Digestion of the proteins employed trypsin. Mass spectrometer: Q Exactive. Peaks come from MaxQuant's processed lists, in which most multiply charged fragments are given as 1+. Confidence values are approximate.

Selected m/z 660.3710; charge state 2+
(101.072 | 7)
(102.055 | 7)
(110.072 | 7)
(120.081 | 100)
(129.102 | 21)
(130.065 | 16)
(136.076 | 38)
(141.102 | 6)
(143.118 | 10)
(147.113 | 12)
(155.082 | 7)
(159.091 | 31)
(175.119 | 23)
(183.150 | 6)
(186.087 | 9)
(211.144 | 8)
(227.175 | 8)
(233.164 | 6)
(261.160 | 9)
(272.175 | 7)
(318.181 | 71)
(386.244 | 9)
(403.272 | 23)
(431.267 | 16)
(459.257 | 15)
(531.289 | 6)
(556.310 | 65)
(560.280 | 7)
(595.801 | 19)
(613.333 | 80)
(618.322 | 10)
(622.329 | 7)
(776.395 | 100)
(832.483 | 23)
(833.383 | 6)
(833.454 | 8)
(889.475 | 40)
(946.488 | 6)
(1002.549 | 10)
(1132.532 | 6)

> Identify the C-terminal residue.
Lysine (K)

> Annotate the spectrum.
147.11  y1+
459.26  y5+
556.31  y6+
613.33  y7+
776.40  y8+
889.48  y9+
318.18  b3+
431.27  b4+
129.10  y1-H2O+
143.12  a2+
403.27  a4+
155.08  internal GP
227.18  internal LL
233.16  internal FL-CO
261.16  internal FL
120.08  immonium F
136.08  immonium Y

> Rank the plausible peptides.
LGFLLYGPPGTGK
Certainty: confident

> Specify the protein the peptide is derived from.
AAA+ ATPase domain-containing protein (Tb07.13M20.500, Q57YA5), residues 308 to 320.